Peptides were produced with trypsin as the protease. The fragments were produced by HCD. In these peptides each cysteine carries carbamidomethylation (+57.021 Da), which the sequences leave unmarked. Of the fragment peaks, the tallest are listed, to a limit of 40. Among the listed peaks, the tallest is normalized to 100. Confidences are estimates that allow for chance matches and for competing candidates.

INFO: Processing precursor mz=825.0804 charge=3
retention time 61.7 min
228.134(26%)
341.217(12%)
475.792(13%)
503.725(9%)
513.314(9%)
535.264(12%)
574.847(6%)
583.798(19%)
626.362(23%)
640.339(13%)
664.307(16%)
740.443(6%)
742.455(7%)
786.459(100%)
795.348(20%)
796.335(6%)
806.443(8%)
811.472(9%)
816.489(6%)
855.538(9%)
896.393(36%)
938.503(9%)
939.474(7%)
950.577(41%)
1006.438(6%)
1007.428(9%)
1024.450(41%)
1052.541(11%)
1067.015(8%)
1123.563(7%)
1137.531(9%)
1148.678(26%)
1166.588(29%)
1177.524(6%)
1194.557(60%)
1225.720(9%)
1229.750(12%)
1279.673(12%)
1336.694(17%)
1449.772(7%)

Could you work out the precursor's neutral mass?
2472.219 Da, from (m/z − 1.00728) × 3.

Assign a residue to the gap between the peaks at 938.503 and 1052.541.
Observed difference: 114.038. Matching residue: asparagine (N). Residue mass: 114.043.

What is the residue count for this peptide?
The peptide has 21 residues.

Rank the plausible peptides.
1. (carb)-ALIERPSQNNIGIQTMECSLR (firm)

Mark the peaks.
535.264 y4 | 664.307 y5 | 795.348 y6 | 896.393 y7 | 1024.450 y8 | 1137.531 y9 | 1194.557 y10 | 1067.015 y18++ | 228.134 b2 | 341.217 b3 | 626.362 b5 | 938.503 b8 | 1052.541 b9 | 1166.588 b10 | 583.798 b10++ | 1279.673 b11 | 640.339 b11++ | 1336.694 b12 | 1449.772 b13 | 1006.438 y8-H2O | 1007.428 y8-NH3 | 503.725 y8-H2O++ | 1177.524 y10-NH3

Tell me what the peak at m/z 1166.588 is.
Ion b10 is the peak at m/z 1166.588: the first 10 residues (ALIERPSQNN), charge 1+.

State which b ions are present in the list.
b2, b3, b5, b8, b9, b10, b11, b12 and b13.